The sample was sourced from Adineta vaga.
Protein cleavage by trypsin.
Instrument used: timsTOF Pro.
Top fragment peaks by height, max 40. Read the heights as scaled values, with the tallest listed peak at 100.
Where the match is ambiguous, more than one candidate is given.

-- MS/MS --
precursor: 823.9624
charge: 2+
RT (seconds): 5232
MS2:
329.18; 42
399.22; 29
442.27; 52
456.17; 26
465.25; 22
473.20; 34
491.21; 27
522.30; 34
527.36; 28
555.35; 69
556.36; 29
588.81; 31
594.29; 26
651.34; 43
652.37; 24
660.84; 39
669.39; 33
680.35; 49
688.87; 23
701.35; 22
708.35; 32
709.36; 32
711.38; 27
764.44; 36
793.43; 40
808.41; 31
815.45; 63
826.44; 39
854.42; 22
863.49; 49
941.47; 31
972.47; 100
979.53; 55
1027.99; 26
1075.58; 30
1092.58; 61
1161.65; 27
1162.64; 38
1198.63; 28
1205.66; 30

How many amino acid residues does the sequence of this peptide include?
The peptide is 14 residues long.

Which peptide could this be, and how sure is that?
AKELLNDVIQ[Deamidated]SFLR [firm]

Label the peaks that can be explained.
* 329.18 = b3
* 442.27 = b4
* 522.30 = y4
* 555.35 = b5
* 651.34 = y5
* 652.37 = b6-NH3
* 669.39 = b6
* 680.35 = b12²⁺
* 764.44 = y6
* 815.45 = parent-NH3²⁺
* 863.49 = y7
* 979.53 = b9-NH3
* 1092.58 = y9
* 1205.66 = y10